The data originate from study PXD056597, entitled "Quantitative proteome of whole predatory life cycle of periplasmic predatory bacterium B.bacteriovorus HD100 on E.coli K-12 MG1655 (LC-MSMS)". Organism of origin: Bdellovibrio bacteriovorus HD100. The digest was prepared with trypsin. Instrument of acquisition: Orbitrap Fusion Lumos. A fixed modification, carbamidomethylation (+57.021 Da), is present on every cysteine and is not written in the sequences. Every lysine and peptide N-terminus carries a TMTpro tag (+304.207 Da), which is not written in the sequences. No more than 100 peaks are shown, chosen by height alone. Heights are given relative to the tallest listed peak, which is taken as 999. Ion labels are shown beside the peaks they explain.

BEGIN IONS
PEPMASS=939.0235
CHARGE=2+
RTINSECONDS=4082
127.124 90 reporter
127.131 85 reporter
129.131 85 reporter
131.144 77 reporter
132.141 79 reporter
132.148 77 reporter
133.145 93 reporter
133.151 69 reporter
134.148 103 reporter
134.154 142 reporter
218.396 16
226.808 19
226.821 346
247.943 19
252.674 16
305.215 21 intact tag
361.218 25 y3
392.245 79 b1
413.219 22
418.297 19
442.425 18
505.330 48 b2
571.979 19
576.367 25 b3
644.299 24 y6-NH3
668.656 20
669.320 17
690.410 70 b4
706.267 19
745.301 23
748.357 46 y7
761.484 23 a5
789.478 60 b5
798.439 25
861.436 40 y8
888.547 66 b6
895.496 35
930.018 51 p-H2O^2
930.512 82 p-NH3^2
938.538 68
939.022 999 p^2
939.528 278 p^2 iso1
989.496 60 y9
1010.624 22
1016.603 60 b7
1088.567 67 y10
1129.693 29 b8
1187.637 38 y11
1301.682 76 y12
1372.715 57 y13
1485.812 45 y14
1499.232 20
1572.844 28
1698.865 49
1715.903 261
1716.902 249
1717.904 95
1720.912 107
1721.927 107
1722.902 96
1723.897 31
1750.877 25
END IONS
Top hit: SLANVVQLSNGESVR
Confidence: near certain
PTMs: only the fixed ones; Chemical formula: C73[13C]7H138N22[15N]2O27; Monoisotopic mass: 1876.0339 Da; Precursor error: -0.8 ppm; Protein's organism: Bdellovibrio bacteriovorus; Stretches of unproven order: S9-E12, S13-R15